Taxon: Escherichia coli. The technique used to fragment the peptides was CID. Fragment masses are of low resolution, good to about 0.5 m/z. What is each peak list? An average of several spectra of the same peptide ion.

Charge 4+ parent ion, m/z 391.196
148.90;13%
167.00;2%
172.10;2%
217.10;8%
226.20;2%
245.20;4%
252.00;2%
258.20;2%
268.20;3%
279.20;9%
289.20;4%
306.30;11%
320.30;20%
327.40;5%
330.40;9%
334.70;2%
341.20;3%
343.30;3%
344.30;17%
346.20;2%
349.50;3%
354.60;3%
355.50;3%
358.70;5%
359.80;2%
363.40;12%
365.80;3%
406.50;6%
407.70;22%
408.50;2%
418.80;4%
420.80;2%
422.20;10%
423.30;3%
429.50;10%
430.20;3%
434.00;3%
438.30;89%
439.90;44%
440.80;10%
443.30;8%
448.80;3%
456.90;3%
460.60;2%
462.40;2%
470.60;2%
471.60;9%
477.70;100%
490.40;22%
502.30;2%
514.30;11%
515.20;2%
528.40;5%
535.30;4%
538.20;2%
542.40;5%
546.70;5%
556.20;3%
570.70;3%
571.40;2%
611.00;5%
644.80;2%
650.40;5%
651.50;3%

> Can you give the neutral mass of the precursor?
Subtract 1.00728 from the m/z and multiply the result by 4: 1560.755 Da.

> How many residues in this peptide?
Number of residues: 13.

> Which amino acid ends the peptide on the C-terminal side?
Lysine, symbol K.

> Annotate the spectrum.
217.10  a2
245.20  b2
344.30  b6^2
407.70  y10^3
422.20  y3
423.30  y3 13C
438.30  y7^2
439.90  y11^3
477.70  y12^3
514.30  b9^2
535.30  y4

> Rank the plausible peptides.
MLPHAHPQDLM(ox)QK
Estimated confidence: 99%